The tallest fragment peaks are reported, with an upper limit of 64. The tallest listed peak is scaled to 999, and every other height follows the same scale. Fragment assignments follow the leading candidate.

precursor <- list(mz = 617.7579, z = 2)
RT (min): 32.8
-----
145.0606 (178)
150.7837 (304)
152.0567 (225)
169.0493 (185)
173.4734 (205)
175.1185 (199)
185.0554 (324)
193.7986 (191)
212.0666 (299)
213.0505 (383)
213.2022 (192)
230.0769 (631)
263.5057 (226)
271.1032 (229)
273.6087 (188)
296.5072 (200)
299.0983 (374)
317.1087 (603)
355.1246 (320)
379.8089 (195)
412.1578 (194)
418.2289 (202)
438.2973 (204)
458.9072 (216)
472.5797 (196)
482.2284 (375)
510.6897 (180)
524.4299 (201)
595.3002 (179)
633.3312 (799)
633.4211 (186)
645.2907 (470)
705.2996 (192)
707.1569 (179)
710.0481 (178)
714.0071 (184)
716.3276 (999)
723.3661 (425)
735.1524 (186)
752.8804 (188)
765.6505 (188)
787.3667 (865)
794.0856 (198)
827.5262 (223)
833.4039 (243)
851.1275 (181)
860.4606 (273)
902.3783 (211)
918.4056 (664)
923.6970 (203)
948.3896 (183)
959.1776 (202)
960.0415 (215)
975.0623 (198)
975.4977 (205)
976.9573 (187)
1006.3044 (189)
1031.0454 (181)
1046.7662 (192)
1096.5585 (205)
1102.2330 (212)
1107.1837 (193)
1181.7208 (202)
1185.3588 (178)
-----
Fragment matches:
ion	m/z
y4	482.2284
y5 +Y	645.2907
y6 +A	716.3276
y7 +A	787.3667
y8 +M	918.4056
b2 +DN	230.0769
b3 +S	317.1087
y4-CH4SO	418.2289
y7-CH4SO	723.3661
b2-H2O	212.0666
b2-NH3	213.0505
b3-H2O	299.0983
Proposed peptide: DNSMAAYM[+15.9949]TSK
Certainty: very strong, 99%
Modified residues: oxidation on M8 | Calculated monoisotopic mass: 1233.5006 Da | Matched intensity: 36% | Bonds covered: 6 of 10 | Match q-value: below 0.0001 | Neutral mass: 1233.501 Da | Order taken from the database: D1-N2, M8-K11

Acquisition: Organism: Chlamydomonas reinhardtii. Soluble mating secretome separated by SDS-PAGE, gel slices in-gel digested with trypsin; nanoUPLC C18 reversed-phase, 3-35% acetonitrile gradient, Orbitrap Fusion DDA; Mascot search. Recorded for this sample: material: soluble secretome of mating gametes; extract: SDS-PAGE gel slice, tryptic digest. Proteolytic enzyme: trypsin. Acquired on Orbitrap Fusion.